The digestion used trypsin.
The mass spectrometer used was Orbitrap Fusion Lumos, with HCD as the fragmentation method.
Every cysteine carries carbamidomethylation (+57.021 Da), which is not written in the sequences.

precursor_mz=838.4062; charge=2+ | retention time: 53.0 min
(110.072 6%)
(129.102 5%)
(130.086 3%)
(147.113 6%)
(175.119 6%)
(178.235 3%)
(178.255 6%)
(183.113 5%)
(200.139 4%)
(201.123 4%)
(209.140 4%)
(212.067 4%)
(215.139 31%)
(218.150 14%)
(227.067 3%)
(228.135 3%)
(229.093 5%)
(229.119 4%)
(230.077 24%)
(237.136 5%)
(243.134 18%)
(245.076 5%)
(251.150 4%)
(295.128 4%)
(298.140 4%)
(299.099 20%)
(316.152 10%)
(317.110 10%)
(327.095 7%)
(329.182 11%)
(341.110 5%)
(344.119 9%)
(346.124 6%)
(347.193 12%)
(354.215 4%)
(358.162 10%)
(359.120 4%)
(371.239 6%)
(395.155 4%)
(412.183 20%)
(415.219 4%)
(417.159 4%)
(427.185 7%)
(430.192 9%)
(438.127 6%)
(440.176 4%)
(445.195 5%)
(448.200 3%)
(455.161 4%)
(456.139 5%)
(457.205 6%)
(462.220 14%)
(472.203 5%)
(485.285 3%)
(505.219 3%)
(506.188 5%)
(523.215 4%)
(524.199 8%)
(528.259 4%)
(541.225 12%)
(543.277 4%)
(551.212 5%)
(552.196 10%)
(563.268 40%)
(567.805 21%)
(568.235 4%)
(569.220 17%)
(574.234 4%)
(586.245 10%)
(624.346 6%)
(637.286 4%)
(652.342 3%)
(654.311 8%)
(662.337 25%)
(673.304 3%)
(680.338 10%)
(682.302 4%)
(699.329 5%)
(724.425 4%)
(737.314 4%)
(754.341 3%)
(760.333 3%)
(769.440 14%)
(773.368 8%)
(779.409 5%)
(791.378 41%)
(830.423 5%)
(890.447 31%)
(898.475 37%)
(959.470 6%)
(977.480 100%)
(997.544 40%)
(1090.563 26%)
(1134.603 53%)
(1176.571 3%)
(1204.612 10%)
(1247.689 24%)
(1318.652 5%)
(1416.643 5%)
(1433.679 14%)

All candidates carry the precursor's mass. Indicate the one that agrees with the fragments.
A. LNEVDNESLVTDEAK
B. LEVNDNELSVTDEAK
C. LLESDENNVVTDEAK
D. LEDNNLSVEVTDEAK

Which one? D, LEDNNLSVEVTDEAK. b and y ions that find a matching peak: 7 for A, 8 for B, 6 for C and 18 for D.

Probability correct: 99%
Fragment assignments: {"147.113": "y1", "218.150": "y2", "347.193": "y3", "462.220": "y4", "563.268": "y5", "662.337": "y6", "791.378": "y7", "890.447": "y8", "977.480": "y9", "1090.563": "y10", "1204.612": "y11", "1318.652": "y12", "1433.679": "y13", "243.134": "b2", "358.162": "b3", "472.203": "b4", "586.245": "b5", "699.329": "b6", "129.102": "y1-H2O", "130.086": "y1-NH3", "200.139": "y2-H2O", "201.123": "y2-NH3", "329.182": "y3-H2O", "445.195": "y4-NH3", "773.368": "y7-H2O", "959.470": "y9-H2O", "1416.643": "y13-NH3", "568.235": "b5-H2O", "569.220": "b5-NH3", "682.302": "b6-NH3", "215.139": "a2", "227.067": "internal-ED-H2O", "228.135": "internal-NL", "229.093": "internal-NN", "229.119": "internal-VE", "230.077": "internal-DN", "245.076": "internal-ED", "298.140": "internal-SVE-H2O", "316.152": "internal-SVE", "341.110": "internal-EDN-H2O", "344.119": "internal-DNN", "346.124": "internal-TDE", "359.120": "internal-EDN", "415.219": "internal-SVEV", "417.159": "internal-TDEA", "457.205": "internal-DNNL"}